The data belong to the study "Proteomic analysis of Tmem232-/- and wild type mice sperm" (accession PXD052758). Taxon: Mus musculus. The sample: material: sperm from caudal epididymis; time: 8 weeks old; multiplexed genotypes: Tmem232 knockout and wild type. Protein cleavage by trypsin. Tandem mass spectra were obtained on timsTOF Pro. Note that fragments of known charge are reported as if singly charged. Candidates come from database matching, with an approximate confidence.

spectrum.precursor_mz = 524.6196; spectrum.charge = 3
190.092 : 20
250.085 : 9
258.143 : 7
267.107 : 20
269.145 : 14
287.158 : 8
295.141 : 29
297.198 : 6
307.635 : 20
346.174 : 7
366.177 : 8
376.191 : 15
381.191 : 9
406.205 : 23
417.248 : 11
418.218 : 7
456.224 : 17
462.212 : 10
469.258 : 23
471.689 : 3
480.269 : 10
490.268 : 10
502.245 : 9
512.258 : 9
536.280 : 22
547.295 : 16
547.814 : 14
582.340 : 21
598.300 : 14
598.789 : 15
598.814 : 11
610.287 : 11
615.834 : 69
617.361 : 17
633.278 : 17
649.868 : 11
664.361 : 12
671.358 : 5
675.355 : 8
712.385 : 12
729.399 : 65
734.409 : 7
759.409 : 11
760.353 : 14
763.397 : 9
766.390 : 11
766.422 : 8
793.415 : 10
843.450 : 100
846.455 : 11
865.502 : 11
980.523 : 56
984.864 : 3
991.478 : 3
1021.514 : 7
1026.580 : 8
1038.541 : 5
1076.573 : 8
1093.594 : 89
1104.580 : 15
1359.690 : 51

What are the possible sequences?
LVEHLHNFIFFR
Confidence in the match: very strong

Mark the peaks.
b7 (843.450); y8 (1093.594); y9^2 (615.834); b6 (729.399); y7 (980.523); y10 (1359.690); y3 (469.258); y4 (582.340); internal EH (267.107); y8^2 (547.295); y5-NH3 (712.385); internal LHNF (512.258); internal VEH (366.177); y8-NH3 (1076.573); y10-H2O^2 (671.358)

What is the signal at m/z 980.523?
m/z 980.523 corresponds to y7, i.e. the last 7 residues (HNFIFFR), charge 1+.

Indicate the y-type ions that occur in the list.
y3, y4, y7, y8, y9 and y10.